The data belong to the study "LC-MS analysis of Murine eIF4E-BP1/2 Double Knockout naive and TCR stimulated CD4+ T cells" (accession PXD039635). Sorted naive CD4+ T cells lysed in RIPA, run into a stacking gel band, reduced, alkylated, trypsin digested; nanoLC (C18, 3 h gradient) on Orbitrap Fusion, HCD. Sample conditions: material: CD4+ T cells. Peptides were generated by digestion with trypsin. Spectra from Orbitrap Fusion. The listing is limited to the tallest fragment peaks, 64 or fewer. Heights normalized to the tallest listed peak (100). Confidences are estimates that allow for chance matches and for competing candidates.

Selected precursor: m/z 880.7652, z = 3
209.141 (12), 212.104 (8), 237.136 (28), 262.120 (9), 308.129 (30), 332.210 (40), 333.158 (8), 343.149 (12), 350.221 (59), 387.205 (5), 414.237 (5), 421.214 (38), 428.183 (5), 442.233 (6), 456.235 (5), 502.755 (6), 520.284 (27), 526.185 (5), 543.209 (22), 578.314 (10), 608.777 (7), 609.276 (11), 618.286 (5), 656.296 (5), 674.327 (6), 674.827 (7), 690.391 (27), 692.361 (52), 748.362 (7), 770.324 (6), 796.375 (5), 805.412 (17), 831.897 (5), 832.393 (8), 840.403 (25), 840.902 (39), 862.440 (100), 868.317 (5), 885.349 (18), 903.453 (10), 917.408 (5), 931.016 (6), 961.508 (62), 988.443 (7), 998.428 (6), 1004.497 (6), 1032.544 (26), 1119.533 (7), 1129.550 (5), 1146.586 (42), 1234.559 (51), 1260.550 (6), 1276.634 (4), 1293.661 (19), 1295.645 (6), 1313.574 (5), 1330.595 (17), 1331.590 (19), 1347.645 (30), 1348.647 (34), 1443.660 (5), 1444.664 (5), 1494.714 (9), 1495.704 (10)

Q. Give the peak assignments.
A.
308.13	y2 +C(cm)K
421.21	y3 +L
520.28	y4 +V
690.39	y6 +GI
805.41	y7 +D
862.44	y8 +G
961.51	y9 +V
1032.54	y10 +A
1146.59	y11 +N
1293.66	y12 +F
237.14	b2 +HV
350.22	b3 +I
578.31	b5 +PM
692.36	b6 +N
903.45	b8 +PN
1004.50	b9 +T
502.76	b9 2+
1119.53	b10 +D
1234.56	b11 +D
1347.65	b12 +L
674.33	b12 2+
1494.71	b13 +F
840.40	b15 2+ +NA
1276.63	y12-NH3
332.21	b3-H2O
608.78	b11-H2O 2+
609.28	b11-NH3 2+
796.38	b14-NH3 2+
209.14	a2
212.10	int NP
262.12	int FN
333.16	int FNA
428.18	int PNTD
543.21	int PNTDD
656.30	int PNTDDL
674.83	b12 2+ isotope
840.90	b15 2+ isotope
1348.65	b12 isotope

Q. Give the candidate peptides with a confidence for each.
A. HVIPMNPNTDDLFNAVGDGIVLC(cm)K
Certainty: 0.99

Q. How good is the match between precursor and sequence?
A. The calculated m/z equals 880.7647; accordingly, the error equals +0.5 ppm.

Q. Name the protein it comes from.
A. Plastin-2 (Lcp1, Q61233), residues 142 to 165.

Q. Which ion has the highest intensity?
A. mz=862.440; ion=y8; description=the last 8 residues (GDGIVLCK), charge 1+

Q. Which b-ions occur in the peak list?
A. b2, b3, b5, b6, b8, b9, b10, b11, b12, b13 and b15.